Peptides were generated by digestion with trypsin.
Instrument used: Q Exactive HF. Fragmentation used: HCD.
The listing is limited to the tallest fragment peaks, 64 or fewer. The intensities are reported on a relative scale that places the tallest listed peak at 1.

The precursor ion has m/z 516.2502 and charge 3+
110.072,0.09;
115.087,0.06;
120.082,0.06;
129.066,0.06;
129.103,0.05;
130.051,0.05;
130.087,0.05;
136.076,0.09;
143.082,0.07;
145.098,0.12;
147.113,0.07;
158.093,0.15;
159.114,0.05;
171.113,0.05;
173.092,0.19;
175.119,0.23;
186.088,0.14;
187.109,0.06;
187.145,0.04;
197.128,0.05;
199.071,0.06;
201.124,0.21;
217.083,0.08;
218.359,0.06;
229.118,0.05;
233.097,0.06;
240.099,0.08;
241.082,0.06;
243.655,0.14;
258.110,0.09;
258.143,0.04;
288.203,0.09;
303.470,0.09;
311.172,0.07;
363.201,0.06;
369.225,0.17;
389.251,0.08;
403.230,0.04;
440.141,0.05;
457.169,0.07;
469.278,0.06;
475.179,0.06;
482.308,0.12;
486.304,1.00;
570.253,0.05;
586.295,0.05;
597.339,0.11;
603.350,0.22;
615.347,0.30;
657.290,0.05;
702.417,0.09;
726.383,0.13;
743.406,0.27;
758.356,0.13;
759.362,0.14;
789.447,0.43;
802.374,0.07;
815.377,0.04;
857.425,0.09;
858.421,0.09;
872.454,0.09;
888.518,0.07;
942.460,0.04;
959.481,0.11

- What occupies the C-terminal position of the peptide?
  Arginine [R].

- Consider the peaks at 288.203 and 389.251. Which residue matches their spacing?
  The separation is 101.048, consistent with threonine (T) at residue mass 101.048.

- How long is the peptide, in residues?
  14 residues in total.

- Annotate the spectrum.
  [(158.093, "a2"), (175.119, "y1"), (186.088, "b2"), (199.071, "int SE-H2O"), (201.124, "int SL"), (217.083, "int SE"), (240.099, "int EQ-H2O"), (243.655, "y4^2+"), (258.110, "int EQ"), (288.203, "y2"), (363.201, "y6-H2O^2+"), (389.251, "y3"), (457.169, "b5-H2O"), (469.278, "y4-NH3"), (475.179, "b5"), (486.304, "y4"), (570.253, "b6-H2O"), (597.339, "y5-H2O"), (615.347, "y5"), (657.290, "b7-H2O"), (726.383, "y6-NH3"), (743.406, "y6"), (872.454, "y7"), (942.460, "y8-NH3"), (959.481, "y8")]

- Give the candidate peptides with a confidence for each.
    NADSSLSEQEPTLR	confident

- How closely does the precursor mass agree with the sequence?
  +1.1 ppm, based on a calculated m/z of 516.2496.

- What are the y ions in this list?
  y1, y2, y3, y4, y5, y6, y7 and y8.

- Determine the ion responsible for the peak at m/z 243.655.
  That's y4^2+ at m/z 243.655, in other words the last 4 residues (PTLR), charge 2+.